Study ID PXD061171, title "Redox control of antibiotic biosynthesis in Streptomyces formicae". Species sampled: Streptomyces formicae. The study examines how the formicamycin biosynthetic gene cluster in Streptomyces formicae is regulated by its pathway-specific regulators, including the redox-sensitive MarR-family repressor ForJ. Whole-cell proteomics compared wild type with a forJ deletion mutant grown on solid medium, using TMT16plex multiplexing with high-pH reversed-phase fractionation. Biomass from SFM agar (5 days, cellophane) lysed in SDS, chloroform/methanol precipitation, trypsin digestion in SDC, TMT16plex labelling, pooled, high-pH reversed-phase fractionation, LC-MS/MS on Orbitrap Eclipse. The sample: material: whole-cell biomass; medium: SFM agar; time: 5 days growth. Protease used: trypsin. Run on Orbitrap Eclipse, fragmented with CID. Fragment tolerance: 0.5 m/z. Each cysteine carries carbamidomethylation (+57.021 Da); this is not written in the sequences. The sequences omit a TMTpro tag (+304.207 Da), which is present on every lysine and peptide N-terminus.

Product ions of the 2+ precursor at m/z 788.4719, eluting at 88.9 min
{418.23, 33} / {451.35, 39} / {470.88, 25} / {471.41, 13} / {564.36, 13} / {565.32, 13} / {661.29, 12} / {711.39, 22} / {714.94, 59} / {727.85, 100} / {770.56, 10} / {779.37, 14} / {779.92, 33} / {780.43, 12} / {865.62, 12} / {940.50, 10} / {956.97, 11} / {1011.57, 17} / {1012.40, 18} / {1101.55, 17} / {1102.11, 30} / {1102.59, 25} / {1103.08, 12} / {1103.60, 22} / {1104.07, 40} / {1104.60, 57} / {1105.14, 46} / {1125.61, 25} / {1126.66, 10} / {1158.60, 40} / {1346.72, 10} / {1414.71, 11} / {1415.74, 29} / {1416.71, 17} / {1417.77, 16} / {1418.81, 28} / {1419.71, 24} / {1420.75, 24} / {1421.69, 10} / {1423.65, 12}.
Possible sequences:
1. LFNGEFLK (99%)
Formula: C63[13C]14H120N12[15N]4O18
Monoisotopic mass: 1574.9318 Da
Protein match: YzbB (KY5_1553, A0A291Q4C3)
Species: Streptomyces formicae
Observed mass: 1574.929 Da
Residues whose order the peaks leave open: N3-E5
Ions assigned:
451.35  y1
564.36  y2
711.39  y3
1011.57  y6
1158.60  y7
418.23  b1
565.32  b2
1012.40  b6
1125.61  b7
661.29  b3-H2O
779.37  precursor-H2O^2
1126.66  b7 isotope